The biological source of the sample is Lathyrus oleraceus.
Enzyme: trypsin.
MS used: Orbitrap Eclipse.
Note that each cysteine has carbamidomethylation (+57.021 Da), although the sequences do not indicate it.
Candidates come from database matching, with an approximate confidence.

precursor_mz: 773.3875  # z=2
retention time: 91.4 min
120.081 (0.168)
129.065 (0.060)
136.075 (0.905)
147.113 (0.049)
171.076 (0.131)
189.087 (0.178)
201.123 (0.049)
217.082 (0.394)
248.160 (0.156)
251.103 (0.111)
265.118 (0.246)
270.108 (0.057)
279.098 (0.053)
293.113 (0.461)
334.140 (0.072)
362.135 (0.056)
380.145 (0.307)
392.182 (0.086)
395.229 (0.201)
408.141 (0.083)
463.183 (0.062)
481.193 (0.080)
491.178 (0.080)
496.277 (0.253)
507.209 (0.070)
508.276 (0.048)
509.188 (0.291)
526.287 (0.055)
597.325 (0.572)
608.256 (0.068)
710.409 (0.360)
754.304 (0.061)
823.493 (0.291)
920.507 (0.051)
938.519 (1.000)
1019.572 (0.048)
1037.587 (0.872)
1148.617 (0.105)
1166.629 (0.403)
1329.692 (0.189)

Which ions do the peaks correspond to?
147.113  y_1 +K
248.160  y_2 +T
395.229  y_3 +F
496.277  y_4 +T
597.325  y_5 +T
710.409  y_6 +I
823.493  y_7 +L
938.519  y_8 +D
1037.587  y_9 +V
1166.629  y_10 +E
1329.692  y_11 +Y
217.082  b_2 +TD
380.145  b_3 +Y
509.188  b_4 +E
608.256  b_5 +V
920.507  y_8-H2O
1019.572  y_9-H2O
1148.617  y_10-H2O
362.135  b_3-H2O
491.178  b_4-H2O
189.087  a_2
481.193  a_4
251.103  int(DY-CO)
265.118  int(YE-CO)
279.098  int(DY)
293.113  int(YE)
392.182  int(YEV)
408.141  int(DYE)
507.209  int(DYEV)
120.081  immonium F
136.075  immonium Y

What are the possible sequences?
TDYEVDLITTFTK, 85% / TDYEVDILTTFTK, 15%

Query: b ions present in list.
b2, b3, b4 and b5.